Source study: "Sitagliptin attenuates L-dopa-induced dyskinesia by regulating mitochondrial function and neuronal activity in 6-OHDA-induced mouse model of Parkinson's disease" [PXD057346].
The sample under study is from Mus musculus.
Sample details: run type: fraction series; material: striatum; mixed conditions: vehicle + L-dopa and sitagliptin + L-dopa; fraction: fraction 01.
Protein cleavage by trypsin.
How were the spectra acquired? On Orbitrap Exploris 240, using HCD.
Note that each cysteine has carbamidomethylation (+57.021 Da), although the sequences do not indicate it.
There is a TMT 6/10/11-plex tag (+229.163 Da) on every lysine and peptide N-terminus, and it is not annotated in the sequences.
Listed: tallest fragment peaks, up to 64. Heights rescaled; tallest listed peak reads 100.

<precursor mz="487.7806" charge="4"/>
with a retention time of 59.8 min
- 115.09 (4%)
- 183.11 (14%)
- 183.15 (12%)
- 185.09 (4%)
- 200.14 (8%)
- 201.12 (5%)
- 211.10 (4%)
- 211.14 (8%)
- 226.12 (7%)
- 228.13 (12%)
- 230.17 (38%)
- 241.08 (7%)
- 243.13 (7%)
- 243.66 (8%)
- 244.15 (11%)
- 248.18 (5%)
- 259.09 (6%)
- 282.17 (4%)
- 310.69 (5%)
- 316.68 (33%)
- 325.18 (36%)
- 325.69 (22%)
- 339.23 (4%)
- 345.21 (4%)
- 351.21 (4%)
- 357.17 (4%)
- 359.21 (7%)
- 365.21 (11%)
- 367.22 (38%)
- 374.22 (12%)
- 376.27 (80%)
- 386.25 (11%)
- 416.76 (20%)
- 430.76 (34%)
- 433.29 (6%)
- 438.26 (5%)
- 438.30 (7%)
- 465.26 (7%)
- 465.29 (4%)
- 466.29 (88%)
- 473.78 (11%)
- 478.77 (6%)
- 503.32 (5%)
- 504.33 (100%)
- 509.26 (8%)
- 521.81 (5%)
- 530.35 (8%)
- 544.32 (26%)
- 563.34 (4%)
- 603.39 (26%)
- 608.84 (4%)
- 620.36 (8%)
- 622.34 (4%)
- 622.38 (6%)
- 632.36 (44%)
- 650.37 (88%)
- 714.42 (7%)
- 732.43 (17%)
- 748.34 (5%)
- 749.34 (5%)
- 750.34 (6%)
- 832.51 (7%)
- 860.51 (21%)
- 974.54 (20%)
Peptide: HVPSPLNLEEVQK
Chance of being right: 0.99
PTMs: only the fixed ones
Chemical formula: C82[13C]8H148N20[15N]2O25
Calculated mass: 1947.1195 Da
Error: -13.4 ppm
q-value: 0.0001
Taxon: Mus musculus
Marked peaks:
mz,ion
376.27,y1
504.33,y2
603.39,y3
732.43,y4
367.22,b1
466.29,b2
563.34,b3
282.17,b3 2+
650.37,b4
325.69,b4 2+
374.22,b5 2+
860.51,b6
430.76,b6 2+
974.54,b7
544.32,b8 2+
608.84,b9 2+
244.15,y2-NH3 2+
714.42,y4-H2O
632.36,b4-H2O
316.68,b4-H2O 2+
365.21,b5-H2O 2+
478.77,b7-H2O 2+
339.23,a1
438.30,a2
832.51,a6
183.15,internal PL-CO
185.09,internal PS
200.14,internal LN-CO
211.14,internal PL
228.13,internal LN
241.08,internal EE-H2O
243.13,internal LE
259.09,internal EE
325.18,internal PLN
357.17,internal NLE
438.26,internal PLNL
509.26,internal PSPLN
230.17,tag ion